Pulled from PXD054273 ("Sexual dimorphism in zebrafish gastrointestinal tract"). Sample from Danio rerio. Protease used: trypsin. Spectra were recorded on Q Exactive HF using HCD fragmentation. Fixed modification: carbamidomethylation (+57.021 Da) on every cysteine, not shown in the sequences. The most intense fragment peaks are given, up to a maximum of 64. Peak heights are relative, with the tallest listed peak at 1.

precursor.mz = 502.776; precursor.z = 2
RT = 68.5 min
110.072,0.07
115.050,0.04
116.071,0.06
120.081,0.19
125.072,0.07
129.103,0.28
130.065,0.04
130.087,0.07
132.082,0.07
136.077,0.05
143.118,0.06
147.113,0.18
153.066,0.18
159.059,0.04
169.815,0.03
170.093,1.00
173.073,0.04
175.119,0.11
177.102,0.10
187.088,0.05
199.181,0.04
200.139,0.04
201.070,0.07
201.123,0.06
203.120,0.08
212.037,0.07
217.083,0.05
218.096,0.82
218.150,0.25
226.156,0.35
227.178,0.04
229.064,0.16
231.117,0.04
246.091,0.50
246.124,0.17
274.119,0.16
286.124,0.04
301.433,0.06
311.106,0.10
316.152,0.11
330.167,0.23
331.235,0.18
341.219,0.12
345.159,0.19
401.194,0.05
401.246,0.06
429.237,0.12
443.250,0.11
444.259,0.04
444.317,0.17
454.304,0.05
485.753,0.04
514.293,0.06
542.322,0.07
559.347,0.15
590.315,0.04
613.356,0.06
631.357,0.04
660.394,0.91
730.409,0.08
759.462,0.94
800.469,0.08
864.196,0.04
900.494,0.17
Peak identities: 129.103: y1-18; 130.087: y1-17; 147.113: y1; 200.139: y2-18; 201.123: y2-17; 203.120: int MV-28; 217.083: int TD; 218.096: a2; 218.150: y2; 229.064: b2-17; 231.117: int MV; 246.091: b2; 316.152: int VTD; 330.167: int TDL; 331.235: y3; 345.159: b3; 429.237: int VTDL; 443.250: int TDLL; 444.317: y4; 542.322: y5-17; 559.347: y5; 660.394: y6; 759.462: y7
Proposed sequence: NMVTDLLAK
Est. probability: 99%
Other candidates: nothing close
Modified residues: none | Protein's organism: Danio rerio | Neutral mass: 1003.537 Da